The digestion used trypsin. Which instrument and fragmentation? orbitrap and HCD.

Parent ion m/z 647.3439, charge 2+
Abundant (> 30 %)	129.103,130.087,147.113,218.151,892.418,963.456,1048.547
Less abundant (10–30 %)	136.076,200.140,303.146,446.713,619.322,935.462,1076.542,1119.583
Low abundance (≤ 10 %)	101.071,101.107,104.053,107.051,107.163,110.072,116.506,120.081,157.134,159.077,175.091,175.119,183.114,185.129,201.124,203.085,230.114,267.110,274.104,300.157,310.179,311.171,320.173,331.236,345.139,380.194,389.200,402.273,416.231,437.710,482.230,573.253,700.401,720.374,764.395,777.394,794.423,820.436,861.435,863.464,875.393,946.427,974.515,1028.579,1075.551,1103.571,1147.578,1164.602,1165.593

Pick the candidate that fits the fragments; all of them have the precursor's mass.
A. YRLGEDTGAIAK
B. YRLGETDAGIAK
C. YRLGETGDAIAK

(C)
The counts of b and y ions that match are 14 for A, 12 for B and 17 for C.

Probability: 0.99
Peak identities: 101.107: imm(K); 129.103: y1-H2O; 130.087: y1-NH3; 136.076: imm(Y); 147.113: y1; 157.134: int(AI-CO); 159.077: int(TG); 185.129: int(AI); 200.140: y2-H2O; 201.124: y2-NH3; 218.151: y2; 274.104: int(TGD); 300.157: int(LGE); 303.146: b2-NH3; 320.173: b2; 331.236: y3; 345.139: int(GETG); 380.194: b7-H2O++; 389.200: b7++; 402.273: y4; 416.231: b3-NH3; 437.710: b8-H2O++; 446.713: b8++; 482.230: b9++; 619.322: b5; 720.374: b6; 777.394: b7; 861.435: y9; 875.393: b8-NH3; 892.418: b8; 935.462: a9; 946.427: b9-NH3; 963.456: b9; 974.515: y10; 1048.547: a10; 1076.542: b10; 1119.583: a11; 1147.578: b11